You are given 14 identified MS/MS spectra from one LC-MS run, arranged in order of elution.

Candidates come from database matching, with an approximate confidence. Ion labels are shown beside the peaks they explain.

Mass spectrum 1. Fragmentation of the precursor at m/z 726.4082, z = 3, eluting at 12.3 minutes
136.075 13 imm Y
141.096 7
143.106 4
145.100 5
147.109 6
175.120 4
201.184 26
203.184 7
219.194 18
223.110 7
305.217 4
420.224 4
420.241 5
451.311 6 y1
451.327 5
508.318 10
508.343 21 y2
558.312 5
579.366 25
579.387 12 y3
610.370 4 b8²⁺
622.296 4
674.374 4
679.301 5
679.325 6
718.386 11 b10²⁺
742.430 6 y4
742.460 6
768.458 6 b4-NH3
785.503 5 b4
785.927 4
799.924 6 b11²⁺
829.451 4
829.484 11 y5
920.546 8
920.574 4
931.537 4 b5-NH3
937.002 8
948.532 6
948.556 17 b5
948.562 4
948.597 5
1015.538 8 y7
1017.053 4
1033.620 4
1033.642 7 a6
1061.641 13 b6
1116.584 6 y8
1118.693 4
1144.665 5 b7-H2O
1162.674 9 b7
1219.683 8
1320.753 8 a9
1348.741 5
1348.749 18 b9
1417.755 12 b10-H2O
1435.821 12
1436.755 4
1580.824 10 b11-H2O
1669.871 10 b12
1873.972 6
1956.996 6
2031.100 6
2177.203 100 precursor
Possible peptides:
* (+304.21)-NRPIYITGESYAGK(+304.21), probability 99%
Molecular formula: C84[13C]14H157N25[15N]2O28 | Precursor error: -3.4 ppm | Bond coverage: 10 of 13 | Order not fixed by the main ion series: N1-I4

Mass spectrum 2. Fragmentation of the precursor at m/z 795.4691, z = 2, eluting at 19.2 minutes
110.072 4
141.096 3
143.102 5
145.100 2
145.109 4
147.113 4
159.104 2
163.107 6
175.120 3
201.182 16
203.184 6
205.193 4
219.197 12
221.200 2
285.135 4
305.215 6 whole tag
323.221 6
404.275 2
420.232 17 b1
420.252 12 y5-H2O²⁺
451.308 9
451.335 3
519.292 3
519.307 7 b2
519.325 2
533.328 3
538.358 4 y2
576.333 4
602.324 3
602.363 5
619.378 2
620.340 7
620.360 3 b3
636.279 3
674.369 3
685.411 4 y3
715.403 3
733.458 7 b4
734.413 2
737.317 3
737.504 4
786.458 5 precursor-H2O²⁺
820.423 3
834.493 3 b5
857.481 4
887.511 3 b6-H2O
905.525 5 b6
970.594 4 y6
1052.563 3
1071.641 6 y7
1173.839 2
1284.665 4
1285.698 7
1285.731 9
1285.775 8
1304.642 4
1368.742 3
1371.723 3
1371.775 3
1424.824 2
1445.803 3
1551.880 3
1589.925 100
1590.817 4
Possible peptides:
* (+304.21)-DVTITAFSK(+304.21), probability 98%
Molecular formula: C58[13C]14H120N16[15N]2O21 | Precursor error: -3.1 ppm | Bond coverage: 7 of 8 | Order not fixed by the main ion series: S8-K9

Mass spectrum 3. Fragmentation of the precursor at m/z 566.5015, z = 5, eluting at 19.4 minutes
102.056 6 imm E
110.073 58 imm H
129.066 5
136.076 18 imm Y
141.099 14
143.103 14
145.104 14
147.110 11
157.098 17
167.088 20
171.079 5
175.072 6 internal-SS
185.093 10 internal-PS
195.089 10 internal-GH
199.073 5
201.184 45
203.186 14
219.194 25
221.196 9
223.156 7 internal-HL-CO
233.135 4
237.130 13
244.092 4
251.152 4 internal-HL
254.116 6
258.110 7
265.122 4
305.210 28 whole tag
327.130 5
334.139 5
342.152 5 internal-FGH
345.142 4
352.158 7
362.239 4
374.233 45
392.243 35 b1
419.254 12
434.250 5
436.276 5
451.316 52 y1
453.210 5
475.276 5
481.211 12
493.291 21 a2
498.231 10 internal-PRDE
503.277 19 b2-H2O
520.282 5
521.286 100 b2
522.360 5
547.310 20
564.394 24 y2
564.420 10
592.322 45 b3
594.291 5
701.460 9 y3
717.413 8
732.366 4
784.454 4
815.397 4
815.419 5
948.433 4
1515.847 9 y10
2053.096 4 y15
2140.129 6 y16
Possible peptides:
* (+304.21)-SEAPSSSTYVPRDEIFGHLK(+304.21), probability 90%
Molecular formula: C112[13C]14H198N32[15N]2O39 | Precursor error: -9.0 ppm | Bond coverage: 9 of 19 | Order not fixed by the main ion series: S6-V10, P11-G17

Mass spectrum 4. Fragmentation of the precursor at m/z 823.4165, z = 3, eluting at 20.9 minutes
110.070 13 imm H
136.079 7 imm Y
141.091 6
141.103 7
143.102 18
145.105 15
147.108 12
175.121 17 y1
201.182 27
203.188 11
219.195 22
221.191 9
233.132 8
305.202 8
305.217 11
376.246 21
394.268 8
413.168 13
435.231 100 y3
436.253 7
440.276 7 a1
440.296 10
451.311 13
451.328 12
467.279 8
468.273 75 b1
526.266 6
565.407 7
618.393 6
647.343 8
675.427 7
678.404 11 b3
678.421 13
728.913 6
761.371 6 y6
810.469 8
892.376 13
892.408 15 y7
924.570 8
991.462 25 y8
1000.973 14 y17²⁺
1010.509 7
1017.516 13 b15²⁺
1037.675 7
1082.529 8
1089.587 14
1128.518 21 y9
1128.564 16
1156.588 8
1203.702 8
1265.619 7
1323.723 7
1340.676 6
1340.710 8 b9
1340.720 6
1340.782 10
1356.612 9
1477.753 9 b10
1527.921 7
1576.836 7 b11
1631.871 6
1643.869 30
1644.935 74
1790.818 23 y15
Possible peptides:
* (+304.21)-YPIPEGEIHHVMNPDPYR, probability 90%
Molecular formula: C105[13C]7H166N29[15N]O31S | Precursor error: +0.6 ppm | Bond coverage: 8 of 17 | Order not fixed by the main ion series: P2-I3, P4-H9, N13-D15, P16-Y17

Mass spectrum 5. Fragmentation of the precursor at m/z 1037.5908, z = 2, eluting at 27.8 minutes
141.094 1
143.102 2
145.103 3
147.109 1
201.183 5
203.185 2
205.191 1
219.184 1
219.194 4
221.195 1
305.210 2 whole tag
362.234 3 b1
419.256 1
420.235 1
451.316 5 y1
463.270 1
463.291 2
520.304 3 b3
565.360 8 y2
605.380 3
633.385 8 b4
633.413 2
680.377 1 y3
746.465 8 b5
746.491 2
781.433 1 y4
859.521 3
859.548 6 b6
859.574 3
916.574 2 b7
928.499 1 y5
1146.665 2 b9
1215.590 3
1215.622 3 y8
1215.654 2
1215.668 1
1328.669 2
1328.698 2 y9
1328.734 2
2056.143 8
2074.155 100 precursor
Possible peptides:
* (+304.21)-GTGLILGTEFTDNK(+304.21), probability 99%
Molecular formula: C78[13C]14H152N22[15N]2O29 | Precursor error: +5.0 ppm | Bond coverage: 11 of 13 | Order not fixed by the main ion series: T2-G3, T8-E9

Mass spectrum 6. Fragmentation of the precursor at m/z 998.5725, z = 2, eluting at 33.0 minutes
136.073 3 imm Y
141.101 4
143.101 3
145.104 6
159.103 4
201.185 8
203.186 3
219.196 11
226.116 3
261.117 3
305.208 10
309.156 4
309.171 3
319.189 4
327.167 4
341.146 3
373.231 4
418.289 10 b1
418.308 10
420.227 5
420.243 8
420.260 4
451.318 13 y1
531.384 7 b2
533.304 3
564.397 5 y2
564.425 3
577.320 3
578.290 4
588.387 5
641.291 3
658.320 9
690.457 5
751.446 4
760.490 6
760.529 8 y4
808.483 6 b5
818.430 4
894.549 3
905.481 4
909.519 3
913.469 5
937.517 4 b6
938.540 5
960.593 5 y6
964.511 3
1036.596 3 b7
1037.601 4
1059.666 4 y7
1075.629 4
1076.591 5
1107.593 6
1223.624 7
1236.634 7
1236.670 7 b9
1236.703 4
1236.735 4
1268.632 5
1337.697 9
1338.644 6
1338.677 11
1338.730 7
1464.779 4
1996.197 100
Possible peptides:
* (+304.21)-LLGYGEVAEPVIK(+304.21), probability 90%
Molecular formula: C79[13C]14H154N20[15N]2O25 | Precursor error: -28.1 ppm | Bond coverage: 8 of 12 | Order not fixed by the main ion series: G3-G5, A8-E9, P10-V11

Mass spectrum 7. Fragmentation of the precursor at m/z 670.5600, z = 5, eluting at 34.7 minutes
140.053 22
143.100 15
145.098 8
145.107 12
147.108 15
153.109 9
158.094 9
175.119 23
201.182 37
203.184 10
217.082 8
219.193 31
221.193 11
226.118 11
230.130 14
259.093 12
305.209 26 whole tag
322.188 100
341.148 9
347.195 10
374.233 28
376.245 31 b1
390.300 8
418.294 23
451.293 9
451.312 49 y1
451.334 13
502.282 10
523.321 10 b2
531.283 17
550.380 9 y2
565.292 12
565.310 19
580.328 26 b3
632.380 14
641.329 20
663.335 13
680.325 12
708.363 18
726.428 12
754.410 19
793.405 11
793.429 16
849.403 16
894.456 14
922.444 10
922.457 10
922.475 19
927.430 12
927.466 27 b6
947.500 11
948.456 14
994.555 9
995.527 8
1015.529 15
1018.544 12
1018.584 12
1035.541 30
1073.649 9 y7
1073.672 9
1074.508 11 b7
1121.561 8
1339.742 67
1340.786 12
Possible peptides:
* (+304.21)-AFGMTDFINPQDSDK(+304.21)PPSELVK(+304.21), probability 90%
Molecular formula: C129[13C]21H238N35[15N]3O45S | Precursor error: -6.1 ppm | Bond coverage: 8 of 21 | Order not fixed by the main ion series: M4-D6, I8-K15, P16-L20

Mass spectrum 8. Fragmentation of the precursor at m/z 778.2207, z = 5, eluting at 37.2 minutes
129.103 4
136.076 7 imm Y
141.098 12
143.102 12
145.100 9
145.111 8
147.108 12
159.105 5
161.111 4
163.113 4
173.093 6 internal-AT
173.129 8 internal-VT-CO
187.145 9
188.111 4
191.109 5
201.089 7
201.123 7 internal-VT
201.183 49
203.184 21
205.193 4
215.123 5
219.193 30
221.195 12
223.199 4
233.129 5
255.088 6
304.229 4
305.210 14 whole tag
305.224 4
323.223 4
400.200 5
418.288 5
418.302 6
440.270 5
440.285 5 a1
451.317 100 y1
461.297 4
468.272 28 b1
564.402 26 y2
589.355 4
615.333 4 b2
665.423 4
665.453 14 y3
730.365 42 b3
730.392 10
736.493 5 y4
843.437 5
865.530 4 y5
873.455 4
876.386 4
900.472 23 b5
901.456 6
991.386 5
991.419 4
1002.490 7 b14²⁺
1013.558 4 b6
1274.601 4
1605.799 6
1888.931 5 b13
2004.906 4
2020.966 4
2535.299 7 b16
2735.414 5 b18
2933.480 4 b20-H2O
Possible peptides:
* (+304.21)-YFDLGLPYRDQTDDK(+304.21)VTVESAEATLK(+304.21), probability 99%
Molecular formula: C153[13C]21H276N41[15N]3O55 | Precursor error: -2.5 ppm | Bond coverage: 14 of 25 | Organism: Arachis hypogaea | Order not fixed by the main ion series: L4-G5, P7-D13, K15-V16, T17-V18, E19-A21

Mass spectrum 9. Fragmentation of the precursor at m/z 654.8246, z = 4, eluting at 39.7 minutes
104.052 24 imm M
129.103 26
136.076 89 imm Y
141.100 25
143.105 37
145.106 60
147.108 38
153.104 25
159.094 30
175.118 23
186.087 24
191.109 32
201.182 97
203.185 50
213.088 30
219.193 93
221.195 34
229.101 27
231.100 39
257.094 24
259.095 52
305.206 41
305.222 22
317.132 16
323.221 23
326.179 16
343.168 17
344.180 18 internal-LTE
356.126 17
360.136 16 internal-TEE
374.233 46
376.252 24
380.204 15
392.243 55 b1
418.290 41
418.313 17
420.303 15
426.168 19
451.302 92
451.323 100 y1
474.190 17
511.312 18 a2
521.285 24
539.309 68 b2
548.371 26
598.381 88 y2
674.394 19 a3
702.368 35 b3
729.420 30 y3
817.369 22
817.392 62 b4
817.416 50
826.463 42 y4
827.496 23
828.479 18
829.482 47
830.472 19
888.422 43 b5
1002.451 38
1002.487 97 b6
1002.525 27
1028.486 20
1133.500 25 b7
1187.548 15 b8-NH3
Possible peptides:
* (+304.21)-SFYDANMALTEENPMFK(+304.21), probability 99%
Molecular formula: C103[13C]14H178N26[15N]2O35S2 | Precursor error: -6.4 ppm | Bond coverage: 11 of 16 | Order not fixed by the main ion series: A8-N13

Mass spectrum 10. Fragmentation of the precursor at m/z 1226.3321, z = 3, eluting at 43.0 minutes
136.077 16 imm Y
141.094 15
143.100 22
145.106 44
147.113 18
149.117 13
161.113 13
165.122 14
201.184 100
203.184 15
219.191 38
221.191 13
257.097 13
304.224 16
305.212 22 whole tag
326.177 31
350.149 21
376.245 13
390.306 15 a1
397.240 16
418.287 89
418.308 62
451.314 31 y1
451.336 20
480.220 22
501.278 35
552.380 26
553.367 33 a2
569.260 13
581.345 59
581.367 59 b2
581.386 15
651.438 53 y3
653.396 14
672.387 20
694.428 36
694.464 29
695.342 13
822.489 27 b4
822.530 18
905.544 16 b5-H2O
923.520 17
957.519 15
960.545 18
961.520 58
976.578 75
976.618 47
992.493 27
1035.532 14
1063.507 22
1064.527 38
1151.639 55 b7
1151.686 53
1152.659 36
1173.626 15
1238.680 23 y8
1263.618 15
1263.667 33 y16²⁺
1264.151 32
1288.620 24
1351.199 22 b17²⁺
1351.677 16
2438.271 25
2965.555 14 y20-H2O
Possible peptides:
* (+304.21)-LYIQTIDPDHEDK(+304.21)FDFDPLDVTK(+304.21), probability 90%
Molecular formula: C147[13C]21H258N37[15N]3O51 | Precursor error: +8.3 ppm | Bond coverage: 7 of 22 | Organism: Arachis hypogaea | Order not fixed by the main ion series: L1-Y2, I3-Q4, T5-D7, P8-D15, F16-D17, P18-D20, V21-T22

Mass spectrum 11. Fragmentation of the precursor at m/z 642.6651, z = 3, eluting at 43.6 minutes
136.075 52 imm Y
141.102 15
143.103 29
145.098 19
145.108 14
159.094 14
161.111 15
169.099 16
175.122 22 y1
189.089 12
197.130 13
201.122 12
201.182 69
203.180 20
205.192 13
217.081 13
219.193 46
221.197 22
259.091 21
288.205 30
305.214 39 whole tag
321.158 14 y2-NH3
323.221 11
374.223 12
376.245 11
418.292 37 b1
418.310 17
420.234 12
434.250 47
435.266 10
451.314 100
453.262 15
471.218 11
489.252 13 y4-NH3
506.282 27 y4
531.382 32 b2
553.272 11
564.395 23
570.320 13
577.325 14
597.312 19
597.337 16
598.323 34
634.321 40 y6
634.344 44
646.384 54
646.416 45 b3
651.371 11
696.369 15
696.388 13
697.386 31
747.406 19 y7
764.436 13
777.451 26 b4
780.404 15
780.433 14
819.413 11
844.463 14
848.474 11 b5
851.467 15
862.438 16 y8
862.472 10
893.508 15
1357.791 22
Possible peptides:
* (+304.21)-ILDMASEDLGAPAYR, probability 99%
Molecular formula: C77[13C]7H136N21[15N]O27S | Precursor error: -7.1 ppm | Bond coverage: 10 of 14 | Order not fixed by the main ion series: S6-E7, G10-A11, P12-Y14

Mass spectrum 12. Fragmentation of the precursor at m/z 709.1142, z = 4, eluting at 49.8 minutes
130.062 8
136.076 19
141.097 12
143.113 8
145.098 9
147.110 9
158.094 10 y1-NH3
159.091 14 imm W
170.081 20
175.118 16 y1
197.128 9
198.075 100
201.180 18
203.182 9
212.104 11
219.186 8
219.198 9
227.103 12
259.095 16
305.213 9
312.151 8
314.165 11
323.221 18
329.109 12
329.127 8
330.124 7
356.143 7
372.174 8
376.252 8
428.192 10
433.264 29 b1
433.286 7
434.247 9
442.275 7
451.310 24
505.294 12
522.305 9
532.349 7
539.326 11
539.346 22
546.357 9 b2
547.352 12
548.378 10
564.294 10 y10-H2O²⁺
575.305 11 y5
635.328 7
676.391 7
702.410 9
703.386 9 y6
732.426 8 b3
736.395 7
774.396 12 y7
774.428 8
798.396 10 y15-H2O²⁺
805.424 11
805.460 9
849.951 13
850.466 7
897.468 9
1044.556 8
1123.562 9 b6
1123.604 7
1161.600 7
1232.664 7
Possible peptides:
* (+304.21)-QIWEFDPNLGSPEELAQIEASR, probability 90%
Molecular formula: C119[13C]7H193N32[15N]O41 | Precursor error: +1.4 ppm | Bond coverage: 8 of 21 | Organism: Arachis hypogaea | Order not fixed by the main ion series: E4-D6, P7-L15, I18-S21

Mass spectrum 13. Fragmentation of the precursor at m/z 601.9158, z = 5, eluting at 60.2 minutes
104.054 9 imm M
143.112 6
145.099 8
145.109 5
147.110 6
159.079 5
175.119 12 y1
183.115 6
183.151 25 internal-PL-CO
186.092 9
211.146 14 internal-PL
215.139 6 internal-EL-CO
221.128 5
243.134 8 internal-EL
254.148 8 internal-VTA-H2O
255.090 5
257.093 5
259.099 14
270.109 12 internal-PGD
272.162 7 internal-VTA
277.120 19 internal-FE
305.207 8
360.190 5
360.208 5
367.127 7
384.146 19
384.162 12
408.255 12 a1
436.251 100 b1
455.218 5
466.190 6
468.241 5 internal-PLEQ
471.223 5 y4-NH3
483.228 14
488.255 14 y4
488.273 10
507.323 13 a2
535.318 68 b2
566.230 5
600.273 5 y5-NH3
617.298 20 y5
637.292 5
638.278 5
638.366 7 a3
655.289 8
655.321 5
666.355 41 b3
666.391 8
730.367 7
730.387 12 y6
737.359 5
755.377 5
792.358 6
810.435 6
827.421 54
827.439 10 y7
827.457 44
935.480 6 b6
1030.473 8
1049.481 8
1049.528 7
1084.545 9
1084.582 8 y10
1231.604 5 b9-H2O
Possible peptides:
* (+304.21)-MVMPGDNVTAVFELISAVPLEQGQR, probability 90%
Molecular formula: C125[13C]7H217N34[15N]O40S2 | Precursor error: -8.1 ppm | Bond coverage: 10 of 24 | Order not fixed by the main ion series: P4-D6, N7-I15, S16-V18, Q22-Q24

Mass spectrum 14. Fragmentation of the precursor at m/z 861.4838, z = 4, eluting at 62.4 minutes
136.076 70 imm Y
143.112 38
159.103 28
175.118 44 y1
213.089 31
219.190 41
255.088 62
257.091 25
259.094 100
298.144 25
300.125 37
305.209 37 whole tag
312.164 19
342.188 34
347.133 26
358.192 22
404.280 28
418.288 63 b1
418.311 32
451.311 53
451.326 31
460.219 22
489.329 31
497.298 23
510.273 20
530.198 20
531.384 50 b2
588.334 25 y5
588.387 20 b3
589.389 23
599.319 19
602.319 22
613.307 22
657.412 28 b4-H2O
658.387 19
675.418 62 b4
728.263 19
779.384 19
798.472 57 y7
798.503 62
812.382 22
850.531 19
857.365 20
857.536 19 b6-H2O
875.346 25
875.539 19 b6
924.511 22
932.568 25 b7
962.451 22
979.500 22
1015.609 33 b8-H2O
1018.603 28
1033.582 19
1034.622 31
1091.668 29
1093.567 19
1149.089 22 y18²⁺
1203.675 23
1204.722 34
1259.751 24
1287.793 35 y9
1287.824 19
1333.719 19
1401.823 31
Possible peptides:
* (+304.21)-IIGSLSGTLGYVMSEVEDGK(+304.21)PLSQVVR, probability 90%
Molecular formula: C138[13C]14H256N38[15N]2O47S | Precursor error: +1.7 ppm | Bond coverage: 11 of 26 | Order not fixed by the main ion series: L5-S6, T8-L9, G10-D18, G19-K20, P21-L22, S23-V26

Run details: Sample source (organism): Arachis hypogaea. Proteolysis was carried out with trypsin. The peptides were measured on TripleTOF 5600.